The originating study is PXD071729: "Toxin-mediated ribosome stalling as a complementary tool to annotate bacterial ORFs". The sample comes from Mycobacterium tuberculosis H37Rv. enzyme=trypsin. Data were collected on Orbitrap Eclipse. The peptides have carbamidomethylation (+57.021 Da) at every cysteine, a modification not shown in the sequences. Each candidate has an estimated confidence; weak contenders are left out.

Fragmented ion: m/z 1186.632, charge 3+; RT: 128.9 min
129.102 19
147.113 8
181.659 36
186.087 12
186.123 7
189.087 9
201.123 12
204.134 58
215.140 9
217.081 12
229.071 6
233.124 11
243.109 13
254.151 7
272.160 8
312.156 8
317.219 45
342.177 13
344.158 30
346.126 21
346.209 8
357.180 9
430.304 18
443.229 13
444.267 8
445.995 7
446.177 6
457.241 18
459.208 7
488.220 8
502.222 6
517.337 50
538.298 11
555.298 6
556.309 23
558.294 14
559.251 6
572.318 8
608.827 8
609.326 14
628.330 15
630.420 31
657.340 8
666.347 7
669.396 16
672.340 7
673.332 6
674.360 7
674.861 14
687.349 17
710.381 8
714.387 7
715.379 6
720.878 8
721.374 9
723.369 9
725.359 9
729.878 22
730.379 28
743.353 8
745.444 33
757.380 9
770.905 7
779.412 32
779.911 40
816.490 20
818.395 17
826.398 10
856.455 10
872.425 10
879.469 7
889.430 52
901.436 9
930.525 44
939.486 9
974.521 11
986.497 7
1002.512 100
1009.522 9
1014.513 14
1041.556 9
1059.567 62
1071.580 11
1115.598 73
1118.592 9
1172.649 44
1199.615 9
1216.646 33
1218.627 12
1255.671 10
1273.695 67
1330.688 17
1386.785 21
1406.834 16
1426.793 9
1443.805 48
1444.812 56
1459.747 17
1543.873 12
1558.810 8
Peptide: KAMLQDMAILTGGQVISEEVGLTLENADLSLLGK
How sure: 99%
Mods: none
Formula: C154H265N39O52S2
Calculated mass: 3556.8732 Da
Cleavages seen: 26 of 33
Source protein: Chaperonin GroEL 2 (groEL2, P9WPE7)
Location: 284-317
Neutral mass: 3556.874 Da
Stretches of unproven order: K1-L4, I16-S17, E18-V20
Assignments: 129.102 [y1-H2O], 147.113 [y1], 186.087 [GQ internal], 186.123 [y2-H2O], 189.087 [SE-CO internal], 201.123 [IS internal], 204.134 [y2], 215.140 [LT internal], 217.081 [SE internal], 243.109 [GGQ internal], 254.151 [LTG-H2O internal], 272.160 [LTG internal], 317.219 [y3], 342.177 [GGQV internal], 344.158 [TGGQ internal], 346.126 [SEE internal], 357.180 [LQD internal], 430.304 [y4], 444.267 [b4], 459.208 [ISEE internal], 488.220 [MLQD internal], 517.337 [y5], 555.298 [b5-NH3], 572.318 [b5], 608.827 [b11++], 628.330 [b12-H2O++], 630.420 [y6], 657.340 [b13-NH3++], 687.349 [b6], 720.878 [b14-H2O++], 721.374 [b14-NH3++], 729.878 [b14++], 730.379 [b14++ iso1], 745.444 [y7], 770.905 [b15-NH3++], 779.412 [b15++], 779.911 [b15++ iso1], 816.490 [y8], 818.395 [b7], 879.469 [b17++], 889.430 [b8], 930.525 [y9], 974.521 [a9], 1002.512 [b9], 1041.556 [y10-H2O], 1059.567 [y10], 1115.598 [b10], 1172.649 [y11], 1199.615 [b11-NH3], 1216.646 [b11], 1255.671 [b12-H2O], 1273.695 [y12], 1330.688 [b13], 1386.785 [y13], 1426.793 [y14-NH3], 1443.805 [y14], 1444.812 [y14 iso1]